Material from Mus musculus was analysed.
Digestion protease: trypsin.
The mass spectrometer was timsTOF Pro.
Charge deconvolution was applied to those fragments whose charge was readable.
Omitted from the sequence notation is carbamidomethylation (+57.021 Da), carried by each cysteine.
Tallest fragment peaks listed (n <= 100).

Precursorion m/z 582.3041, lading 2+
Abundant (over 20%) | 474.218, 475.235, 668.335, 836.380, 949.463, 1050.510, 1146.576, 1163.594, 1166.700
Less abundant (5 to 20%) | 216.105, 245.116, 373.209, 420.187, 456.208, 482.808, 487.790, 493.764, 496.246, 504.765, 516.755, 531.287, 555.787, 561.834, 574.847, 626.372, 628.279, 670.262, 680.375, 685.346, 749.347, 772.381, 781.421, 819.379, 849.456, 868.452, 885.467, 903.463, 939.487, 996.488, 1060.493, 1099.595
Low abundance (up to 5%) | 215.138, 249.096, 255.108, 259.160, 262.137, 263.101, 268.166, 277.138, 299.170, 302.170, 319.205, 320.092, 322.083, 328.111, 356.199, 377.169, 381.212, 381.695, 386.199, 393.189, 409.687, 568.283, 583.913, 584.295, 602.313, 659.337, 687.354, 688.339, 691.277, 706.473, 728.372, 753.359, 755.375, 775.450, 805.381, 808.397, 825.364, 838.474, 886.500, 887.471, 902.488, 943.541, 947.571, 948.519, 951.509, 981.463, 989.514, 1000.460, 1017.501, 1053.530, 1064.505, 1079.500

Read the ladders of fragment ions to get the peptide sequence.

For the precursor at m/z 582.3041 in charge state 2+, the neutral mass is 1162.594 Da.

y series, reading in from the C-terminus, initial value water plus a proton (19.018):
y2 262.137: +243.119 = a gap (could be D + K, or G + W, or R + S, in either order)
y3 377.169: +115.032 = D
y4 474.218: +97.049 = P
y5 602.313: +128.095 = K
y6 749.347: +147.034 = M(+15.99)
y7 836.380: +87.033 = S
y8 949.463: +113.083 = L/I
y9 1050.510: +101.047 = T
How far from the last y ion to MH+? 113.09 = L/I

The steps fix LTLSM[Oxidation]KPD[243.119], where a mass stands for residues that they leave open. Any L could be I.

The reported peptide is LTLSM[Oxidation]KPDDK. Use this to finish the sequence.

- DK: calculated 243.122, observed 243.119
Peptide mass: 1162.590 Da (calculated).

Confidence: 0.99
Fragment ions:
1163.59,precursor
836.38,y7
1050.51,y9
474.22,y4
949.46,y8
475.24,y8++
749.35,y6
772.38,y7-CH4SO
885.47,y8-CH4SO
456.21,y4-H2O
685.35,y6-CH4SO
516.76,y9-H2O++
602.31,y5
409.69,y7-H2O++
328.11,int(PDD)
215.14,b2
377.17,y3
302.17,int(TLS)
262.14,y2
1000.46,b9-NH3